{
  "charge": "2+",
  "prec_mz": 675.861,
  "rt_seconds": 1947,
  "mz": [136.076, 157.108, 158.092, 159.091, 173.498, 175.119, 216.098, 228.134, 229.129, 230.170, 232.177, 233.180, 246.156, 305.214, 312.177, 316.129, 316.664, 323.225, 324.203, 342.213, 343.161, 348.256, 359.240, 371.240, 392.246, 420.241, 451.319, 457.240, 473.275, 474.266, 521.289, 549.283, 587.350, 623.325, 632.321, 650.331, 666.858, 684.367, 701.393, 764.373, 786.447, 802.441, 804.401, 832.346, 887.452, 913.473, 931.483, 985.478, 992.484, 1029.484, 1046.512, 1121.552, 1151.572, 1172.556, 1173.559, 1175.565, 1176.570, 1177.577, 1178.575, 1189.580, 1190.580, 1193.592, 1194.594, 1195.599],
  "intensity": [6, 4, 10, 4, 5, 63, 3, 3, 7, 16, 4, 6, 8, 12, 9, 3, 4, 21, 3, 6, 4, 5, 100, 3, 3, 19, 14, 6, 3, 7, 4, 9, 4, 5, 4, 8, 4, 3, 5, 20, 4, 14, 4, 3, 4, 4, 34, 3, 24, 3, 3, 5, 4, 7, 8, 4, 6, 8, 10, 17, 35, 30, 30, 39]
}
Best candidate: [+304.2071]-DETNLDLAR
Match confidence: 99%
Chemical formula: C50[13C]7H96N14[15N]2O21 | Theoretical neutral mass: 1349.7111 Da | Intensity explained: 54% | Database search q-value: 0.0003
Interpreted peaks: {"157.11": "y1-H2O", "158.09": "y1-NH3", "175.12": "y1", "216.10": "int(TN)", "228.13": "int(NL)", "229.13": "y2-NH3", "246.16": "y2", "305.21": "intact tag", "342.21": "y3-NH3", "343.16": "int(NLD)", "359.24": "y3", "392.25": "a1", "420.24": "b1", "457.24": "y4-NH3", "474.27": "y4", "521.29": "a2", "549.28": "b2", "587.35": "y5", "632.32": "b3-H2O", "650.33": "b3", "666.86": "parent-H2O²⁺", "684.37": "y6-NH3", "701.39": "y6", "764.37": "b4", "802.44": "y7", "913.47": "y8-H2O", "931.48": "y8", "992.48": "b6"}

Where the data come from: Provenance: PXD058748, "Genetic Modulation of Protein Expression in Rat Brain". The biological source of the sample is Rattus norvegicus. Experimental condition: material: whole brain. Proteins were digested with trypsin. Acquired on Orbitrap Fusion with HCD.